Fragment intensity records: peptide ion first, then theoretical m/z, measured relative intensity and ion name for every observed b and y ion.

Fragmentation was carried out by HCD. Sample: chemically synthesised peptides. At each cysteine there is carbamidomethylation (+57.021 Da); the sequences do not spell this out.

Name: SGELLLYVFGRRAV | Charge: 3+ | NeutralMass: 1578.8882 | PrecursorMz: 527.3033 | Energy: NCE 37
m/e|abundance [%]|Ion
118.086|0.61|y1
145.061|40.50|b2
189.123|0.55|y2
274.103|52.15|b3
279.677|0.48|y5++
345.224|3.76|y3
353.211|4.10|y6++
387.187|8.80|b4
402.746|6.19|y7++
484.277|35.23|y8++
500.271|1.86|b5
540.819|81.45|y9++
558.347|1.72|y5
597.361|100.00|y10++
653.903|72.17|y11++
705.415|3.54|y6
718.425|25.81|y12++
746.935|22.40|y13++
804.484|3.00|y7
967.547|3.12|y8
1080.631|1.57|y9
1193.715|0.56|y10

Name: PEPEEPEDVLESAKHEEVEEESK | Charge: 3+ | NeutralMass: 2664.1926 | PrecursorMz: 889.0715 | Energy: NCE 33
m/e|abundance [%]|Ion
147.113|13.35|y1
227.103|100.00|b2
234.145|23.77|y2
492.230|7.31|y4
558.246|8.26|y9++
582.241|9.73|b5
621.273|11.82|y5
701.328|9.32|y12++
720.341|9.70|y6
765.850|9.55|y13++
849.384|11.90|y7
871.926|10.55|y15++
929.439|8.20|y16++
978.426|18.97|y8
1042.487|89.55|y18++
1107.008|20.10|y19++
1115.485|27.73|y9
1171.530|17.46|y20++
1220.056|40.31|y21++
1243.580|9.21|y10
1401.649|17.69|y12
1530.692|7.71|y13
1643.776|7.96|y14

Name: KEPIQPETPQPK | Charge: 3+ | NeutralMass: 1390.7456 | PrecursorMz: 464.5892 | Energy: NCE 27
m/e|abundance [%]|Ion
147.113|0.55|y1
234.644|1.74|b4++
235.142|3.55|y4++
244.166|13.11|y2
258.145|9.53|b2
285.666|0.96|y5++
298.674|11.67|b5++
347.200|0.41|b6++
355.198|7.35|b3
372.224|4.02|y3
398.714|51.86|y7++
462.245|0.57|b8++
462.743|0.46|y8++
468.282|70.31|b4
469.277|43.09|y4
567.811|0.45|y10++
570.325|30.49|y5
574.801|1.41|b10++
596.340|23.12|b5
623.327|0.57|b11++
699.367|8.66|y6
796.420|100.00|y7
822.436|1.88|b7
923.483|0.47|b8
924.479|0.38|y8

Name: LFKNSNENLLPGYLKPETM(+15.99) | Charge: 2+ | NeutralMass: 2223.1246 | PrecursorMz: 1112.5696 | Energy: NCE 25
m/e|abundance [%]|Ion
267.101|6.77|y2
389.255|1.98|b3
493.196|56.49|y4
503.298|4.59|b4
590.330|1.80|b5
621.291|13.78|y5
704.373|1.63|b6
734.375|5.94|y6
833.415|4.63|b7
897.439|2.75|y7
947.458|4.31|b8
954.460|3.32|y8
979.523|5.52|b17++
982.493|17.14|y17++
1030.047|5.51|b18++
1051.513|100.00|y9
1056.027|3.14|y18++
1060.542|14.05|b9
1164.597|13.51|y10
1173.626|62.60|b10
1270.679|1.71|b11
1277.681|3.67|y11
1327.700|1.64|b12
1391.724|2.93|y12
1490.764|3.32|b13
1520.766|1.50|y13
1603.848|4.17|b14
1721.841|1.77|y15
1731.943|11.24|b15
1835.884|1.82|y16